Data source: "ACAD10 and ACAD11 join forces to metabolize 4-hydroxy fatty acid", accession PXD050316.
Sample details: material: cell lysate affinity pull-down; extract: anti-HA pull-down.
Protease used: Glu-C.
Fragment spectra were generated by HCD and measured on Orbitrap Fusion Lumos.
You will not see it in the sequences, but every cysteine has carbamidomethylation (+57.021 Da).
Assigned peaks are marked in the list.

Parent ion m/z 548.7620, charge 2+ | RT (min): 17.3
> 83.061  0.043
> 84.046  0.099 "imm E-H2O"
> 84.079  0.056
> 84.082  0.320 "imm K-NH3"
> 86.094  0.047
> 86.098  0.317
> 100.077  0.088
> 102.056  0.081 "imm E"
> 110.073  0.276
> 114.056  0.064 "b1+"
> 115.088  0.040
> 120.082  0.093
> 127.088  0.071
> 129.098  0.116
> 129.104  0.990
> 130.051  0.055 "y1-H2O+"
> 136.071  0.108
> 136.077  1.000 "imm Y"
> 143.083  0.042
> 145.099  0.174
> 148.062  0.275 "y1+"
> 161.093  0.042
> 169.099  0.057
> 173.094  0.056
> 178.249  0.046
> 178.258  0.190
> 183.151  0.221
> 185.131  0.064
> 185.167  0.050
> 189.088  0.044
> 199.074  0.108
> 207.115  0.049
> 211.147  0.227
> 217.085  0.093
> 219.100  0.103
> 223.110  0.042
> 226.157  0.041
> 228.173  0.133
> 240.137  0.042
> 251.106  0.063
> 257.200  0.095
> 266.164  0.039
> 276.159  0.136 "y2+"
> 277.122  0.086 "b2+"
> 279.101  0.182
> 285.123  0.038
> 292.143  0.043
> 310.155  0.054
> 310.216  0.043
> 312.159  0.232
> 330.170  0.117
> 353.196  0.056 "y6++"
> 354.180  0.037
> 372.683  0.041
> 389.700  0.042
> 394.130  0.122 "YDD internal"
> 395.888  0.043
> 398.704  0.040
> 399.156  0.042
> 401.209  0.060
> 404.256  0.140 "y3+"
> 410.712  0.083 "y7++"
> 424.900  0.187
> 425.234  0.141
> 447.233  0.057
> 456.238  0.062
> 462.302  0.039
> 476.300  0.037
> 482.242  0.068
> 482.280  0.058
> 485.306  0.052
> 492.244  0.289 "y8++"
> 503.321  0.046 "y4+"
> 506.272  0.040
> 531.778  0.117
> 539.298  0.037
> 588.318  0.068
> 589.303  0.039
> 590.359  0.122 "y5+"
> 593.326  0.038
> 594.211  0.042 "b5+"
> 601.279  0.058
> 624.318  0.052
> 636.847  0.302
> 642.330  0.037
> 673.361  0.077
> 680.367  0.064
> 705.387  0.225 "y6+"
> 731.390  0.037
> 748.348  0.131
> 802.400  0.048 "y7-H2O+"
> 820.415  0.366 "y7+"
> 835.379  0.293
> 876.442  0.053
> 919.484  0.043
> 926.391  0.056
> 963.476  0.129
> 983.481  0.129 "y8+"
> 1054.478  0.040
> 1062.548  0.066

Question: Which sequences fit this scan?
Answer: [+42.0106]-AYDDSVKKE (very high, 99%)